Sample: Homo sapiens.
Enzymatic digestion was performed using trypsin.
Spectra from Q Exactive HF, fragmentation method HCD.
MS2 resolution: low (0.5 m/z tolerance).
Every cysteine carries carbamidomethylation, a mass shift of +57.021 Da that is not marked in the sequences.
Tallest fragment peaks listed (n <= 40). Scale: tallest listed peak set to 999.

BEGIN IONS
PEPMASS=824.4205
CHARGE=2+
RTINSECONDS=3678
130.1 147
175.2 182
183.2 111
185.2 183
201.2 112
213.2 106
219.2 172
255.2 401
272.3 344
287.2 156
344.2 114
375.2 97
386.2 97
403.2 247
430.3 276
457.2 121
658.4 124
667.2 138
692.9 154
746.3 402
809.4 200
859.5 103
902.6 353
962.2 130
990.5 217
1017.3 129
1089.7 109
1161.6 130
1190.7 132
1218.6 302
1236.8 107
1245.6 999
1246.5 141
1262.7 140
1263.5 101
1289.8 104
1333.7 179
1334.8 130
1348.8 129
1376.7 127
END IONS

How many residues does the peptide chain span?
Length: 14 residues.

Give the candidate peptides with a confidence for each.
VFRPMDLMVEASPR (almost certain, 99%)

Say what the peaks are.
[(175.2, "y1"), (272.3, "y2"), (430.3, "y4"), (658.4, "y6"), (902.6, "y8"), (1017.3, "y9"), (1245.6, "y11"), (403.2, "b3"), (746.3, "b6"), (859.5, "b7"), (990.5, "b8"), (1089.7, "b9"), (1218.6, "b10"), (1289.8, "b11"), (1376.7, "b12"), (255.2, "y2-NH3"), (386.2, "b3-NH3"), (219.2, "a2"), (375.2, "a3"), (1246.5, "y11 iso1")]